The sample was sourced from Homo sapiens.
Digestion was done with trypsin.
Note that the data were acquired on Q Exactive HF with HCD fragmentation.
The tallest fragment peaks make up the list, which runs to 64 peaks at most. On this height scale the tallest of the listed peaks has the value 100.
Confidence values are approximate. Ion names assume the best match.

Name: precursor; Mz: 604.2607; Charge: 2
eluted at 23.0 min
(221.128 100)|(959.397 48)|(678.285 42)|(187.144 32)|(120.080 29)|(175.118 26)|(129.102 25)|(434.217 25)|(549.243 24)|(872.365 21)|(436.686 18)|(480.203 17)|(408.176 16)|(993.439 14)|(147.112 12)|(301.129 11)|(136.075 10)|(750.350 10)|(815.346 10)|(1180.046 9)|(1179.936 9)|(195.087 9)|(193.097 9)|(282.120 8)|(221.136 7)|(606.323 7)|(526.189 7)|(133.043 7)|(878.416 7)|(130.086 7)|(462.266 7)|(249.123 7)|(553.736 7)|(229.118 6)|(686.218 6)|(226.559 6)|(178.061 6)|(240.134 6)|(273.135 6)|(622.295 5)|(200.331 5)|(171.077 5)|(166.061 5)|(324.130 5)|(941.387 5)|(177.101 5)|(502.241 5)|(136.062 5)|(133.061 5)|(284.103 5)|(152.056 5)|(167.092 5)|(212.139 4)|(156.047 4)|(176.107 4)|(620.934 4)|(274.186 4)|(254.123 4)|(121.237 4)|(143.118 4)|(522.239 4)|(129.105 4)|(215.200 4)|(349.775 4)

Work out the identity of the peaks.
y1 +R = 175.118; y2 +V = 274.186; y3 +C[Carbamidomethyl] = 434.217; y4 +D = 549.243; y5 +E = 678.285; y6 +H = 815.346; y6²⁺ = 408.176; y7 +G = 872.365; y7²⁺ = 436.686; y8 +S = 959.397; y8²⁺ = 480.203; y9²⁺ +F = 553.736; b2 +TF = 249.123; y8-H2O = 941.387; a2 = 221.128; int. GH-CO = 167.092; int. GH = 195.087; int. SGH = 282.120; int. GHE = 324.130; Imm-F = 120.080; Imm-C(cam) = 133.043

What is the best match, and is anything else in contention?
TFSGHEDC[Carbamidomethyl]VR
Confidence: secure, 99%

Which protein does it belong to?
Phospholipase A-2-activating protein (PLAA, Q9Y263), residues 186 to 195.

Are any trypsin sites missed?
The peptide contains none.